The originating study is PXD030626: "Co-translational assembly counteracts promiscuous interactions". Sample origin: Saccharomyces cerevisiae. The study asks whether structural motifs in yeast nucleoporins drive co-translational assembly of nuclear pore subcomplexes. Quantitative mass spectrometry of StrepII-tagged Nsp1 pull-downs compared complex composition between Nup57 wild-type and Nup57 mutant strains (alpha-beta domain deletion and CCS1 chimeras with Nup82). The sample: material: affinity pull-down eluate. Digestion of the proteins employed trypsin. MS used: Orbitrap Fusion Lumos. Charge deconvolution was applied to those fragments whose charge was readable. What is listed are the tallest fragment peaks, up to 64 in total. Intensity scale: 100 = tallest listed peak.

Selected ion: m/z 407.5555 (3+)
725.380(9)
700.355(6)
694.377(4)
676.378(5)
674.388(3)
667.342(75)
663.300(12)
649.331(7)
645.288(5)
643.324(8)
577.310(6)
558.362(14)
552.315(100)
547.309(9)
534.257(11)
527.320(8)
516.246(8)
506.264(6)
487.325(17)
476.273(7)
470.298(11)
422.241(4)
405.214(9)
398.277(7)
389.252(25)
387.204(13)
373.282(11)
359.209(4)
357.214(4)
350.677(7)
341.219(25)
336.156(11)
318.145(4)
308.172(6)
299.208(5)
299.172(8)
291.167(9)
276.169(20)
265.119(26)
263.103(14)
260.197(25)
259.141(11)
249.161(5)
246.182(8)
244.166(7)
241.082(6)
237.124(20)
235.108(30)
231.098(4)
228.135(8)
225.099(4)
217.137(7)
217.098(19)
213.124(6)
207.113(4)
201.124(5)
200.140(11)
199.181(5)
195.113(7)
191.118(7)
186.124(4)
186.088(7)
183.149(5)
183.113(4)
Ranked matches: {"KFEEEANLLK": 0.99}
Modified residues: none; Chemical formula: C55H89N13O18; Calculated monoisotopic mass: 1219.6449 Da; Precursor error: -0.1 ppm; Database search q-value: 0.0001; Taxon: Saccharomyces cerevisiae; Order taken from the database: K1-F2, L9-K10
Fragment annotation:
725.380(9) none
700.355(6) none
694.377(4) none
676.378(5) none
674.388(3) none
667.342(75) none
663.300(12) b5
649.331(7) none
645.288(5) b5-H2O
643.324(8) none
577.310(6) none
558.362(14) y5
552.315(100) none
547.309(9) none
534.257(11) b4
527.320(8) none
516.246(8) b4-H2O
506.264(6) a4
487.325(17) y4
476.273(7) none
470.298(11) y4-NH3
422.241(4) none
405.214(9) b3
398.277(7) none
389.252(25) none
387.204(13) b3-H2O
373.282(11) y3
359.209(4) none
357.214(4) none
350.677(7) none
341.219(25) int. NLL
336.156(11) none
318.145(4) none
308.172(6) none
299.208(5) none
299.172(8) int. ANL
291.167(9) none
276.169(20) b2
265.119(26) none
263.103(14) none
260.197(25) y2
259.141(11) b2-NH3
249.161(5) none
246.182(8) none
244.166(7) y4++
241.082(6) none
237.124(20) none
235.108(30) none
231.098(4) none
228.135(8) none
225.099(4) none
217.137(7) none
217.098(19) none
213.124(6) none
207.113(4) none
201.124(5) none
200.140(11) none
199.181(5) none
195.113(7) none
191.118(7) none
186.124(4) none
186.088(7) none
183.149(5) none
183.113(4) none